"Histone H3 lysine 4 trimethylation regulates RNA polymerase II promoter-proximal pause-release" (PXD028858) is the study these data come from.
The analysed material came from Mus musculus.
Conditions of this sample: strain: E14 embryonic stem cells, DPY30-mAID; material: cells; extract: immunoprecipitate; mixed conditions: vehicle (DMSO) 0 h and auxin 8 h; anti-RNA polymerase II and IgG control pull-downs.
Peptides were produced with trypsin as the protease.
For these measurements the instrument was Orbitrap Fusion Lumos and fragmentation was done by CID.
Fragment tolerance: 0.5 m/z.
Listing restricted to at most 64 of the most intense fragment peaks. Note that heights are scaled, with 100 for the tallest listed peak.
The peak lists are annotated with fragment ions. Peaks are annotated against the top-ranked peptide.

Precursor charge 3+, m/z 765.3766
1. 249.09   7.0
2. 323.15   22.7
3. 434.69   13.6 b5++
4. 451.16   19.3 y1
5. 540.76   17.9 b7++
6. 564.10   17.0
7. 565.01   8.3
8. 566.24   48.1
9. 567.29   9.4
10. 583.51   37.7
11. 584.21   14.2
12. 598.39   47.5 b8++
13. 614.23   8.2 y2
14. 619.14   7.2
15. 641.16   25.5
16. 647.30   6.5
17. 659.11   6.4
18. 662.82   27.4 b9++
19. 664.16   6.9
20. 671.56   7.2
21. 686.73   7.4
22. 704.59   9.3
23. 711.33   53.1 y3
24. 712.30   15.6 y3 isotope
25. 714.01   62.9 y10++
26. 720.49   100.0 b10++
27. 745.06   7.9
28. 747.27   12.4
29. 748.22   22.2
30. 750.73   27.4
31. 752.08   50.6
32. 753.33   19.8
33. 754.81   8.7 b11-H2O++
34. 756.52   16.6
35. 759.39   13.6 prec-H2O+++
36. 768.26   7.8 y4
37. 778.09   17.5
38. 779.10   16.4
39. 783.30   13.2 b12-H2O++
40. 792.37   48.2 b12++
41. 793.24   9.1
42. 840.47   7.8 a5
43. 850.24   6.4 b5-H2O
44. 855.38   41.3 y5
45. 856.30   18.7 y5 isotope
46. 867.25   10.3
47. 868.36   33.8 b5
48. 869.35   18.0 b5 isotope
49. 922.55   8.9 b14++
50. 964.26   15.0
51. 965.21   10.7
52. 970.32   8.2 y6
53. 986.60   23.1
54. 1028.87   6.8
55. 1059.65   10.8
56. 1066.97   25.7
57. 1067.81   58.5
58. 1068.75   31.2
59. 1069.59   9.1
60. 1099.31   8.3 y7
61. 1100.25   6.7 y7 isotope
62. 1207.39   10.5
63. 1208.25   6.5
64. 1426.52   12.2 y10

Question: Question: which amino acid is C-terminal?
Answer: Lysine, written K.

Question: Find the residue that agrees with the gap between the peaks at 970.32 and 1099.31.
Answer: Difference 128.99, in line with glutamate (E) (residue mass 129.04).

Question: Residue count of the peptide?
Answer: Residue count: 15.

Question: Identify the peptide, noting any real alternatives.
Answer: (tmtpro)-THSTHPDDEDSGPYK(tmtpro), 99%

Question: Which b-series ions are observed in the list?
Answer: b5, b7, b8, b9, b10, b12 and b14.

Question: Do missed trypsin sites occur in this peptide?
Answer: No, none.

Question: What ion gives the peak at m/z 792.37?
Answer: Ion b12++ is the peak at m/z 792.37: the first 12 residues (THSTHPDDEDSG), charge 2+.